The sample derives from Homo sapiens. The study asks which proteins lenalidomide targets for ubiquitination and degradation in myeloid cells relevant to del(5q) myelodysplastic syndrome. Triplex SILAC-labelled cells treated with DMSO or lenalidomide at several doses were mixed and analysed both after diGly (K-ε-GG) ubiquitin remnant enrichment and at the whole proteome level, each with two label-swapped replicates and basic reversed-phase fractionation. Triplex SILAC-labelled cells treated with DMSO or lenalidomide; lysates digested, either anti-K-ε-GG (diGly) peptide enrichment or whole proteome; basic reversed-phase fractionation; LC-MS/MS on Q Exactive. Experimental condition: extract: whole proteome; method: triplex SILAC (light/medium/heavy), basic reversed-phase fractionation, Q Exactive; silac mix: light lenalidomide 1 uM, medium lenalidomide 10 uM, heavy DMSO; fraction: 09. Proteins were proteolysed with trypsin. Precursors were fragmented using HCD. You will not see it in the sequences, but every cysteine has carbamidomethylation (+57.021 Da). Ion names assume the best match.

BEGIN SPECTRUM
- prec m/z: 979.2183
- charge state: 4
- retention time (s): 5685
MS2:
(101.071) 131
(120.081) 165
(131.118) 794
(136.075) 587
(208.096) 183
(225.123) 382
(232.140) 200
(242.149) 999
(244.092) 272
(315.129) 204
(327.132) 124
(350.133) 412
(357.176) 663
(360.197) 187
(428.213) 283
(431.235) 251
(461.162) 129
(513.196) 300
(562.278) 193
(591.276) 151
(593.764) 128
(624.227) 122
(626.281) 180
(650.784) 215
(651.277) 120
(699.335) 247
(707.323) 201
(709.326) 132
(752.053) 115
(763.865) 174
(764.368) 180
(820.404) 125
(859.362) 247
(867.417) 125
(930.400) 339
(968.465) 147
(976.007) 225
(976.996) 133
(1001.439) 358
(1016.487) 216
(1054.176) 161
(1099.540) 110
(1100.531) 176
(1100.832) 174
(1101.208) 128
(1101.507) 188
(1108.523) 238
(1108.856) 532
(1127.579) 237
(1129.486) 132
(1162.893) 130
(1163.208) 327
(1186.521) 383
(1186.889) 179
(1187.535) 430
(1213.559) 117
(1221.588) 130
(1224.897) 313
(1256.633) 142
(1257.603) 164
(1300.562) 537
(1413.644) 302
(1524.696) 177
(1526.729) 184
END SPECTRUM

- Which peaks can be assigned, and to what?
  101.07: immonium Q
120.08: immonium F
136.08: immonium Y
225.12: b2-NH3
232.14: y2
242.15: b2
244.09: internal QD
315.13: internal QDA
327.13: internal YY
350.13: internal DAY
357.18: b3
360.20: y3
428.21: b4
431.24: y4
513.20: internal DAYY
562.28: y5
591.28: b5
593.76: y11(2+)
650.78: y12(2+)
699.34: y6
707.32: y13(2+)
763.87: y14(2+)
764.37: y14(2+) isotope
820.40: y15(2+)
859.36: y7
867.42: b7
930.40: y8
976.01: y18(2+)
1001.44: y9
1016.49: y27(3+)
1054.18: y28(3+)
1099.54: y20(2+)
1108.52: y29(3+)
1108.86: y29(3+) isotope
1129.49: y10
1162.89: y30(3+)
1186.52: y11
1224.90: y32(3+)
1300.56: y12
1413.64: y13
1526.73: y14

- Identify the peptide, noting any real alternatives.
    LQDAYYIFQEMADKCSPTLLLLNGQAACHMAQGR (99%)

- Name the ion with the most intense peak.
  The identity of the m/z 242.149 peak is b2: the first 2 residues (LQ), charge 1+.

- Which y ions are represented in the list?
  y2, y3, y4, y5, y6, y7, y8, y9, y10, y11, y12, y13, y14, y15, y18, y20, y27, y28, y29, y30 and y32.

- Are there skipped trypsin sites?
  Yes, 1: after K14.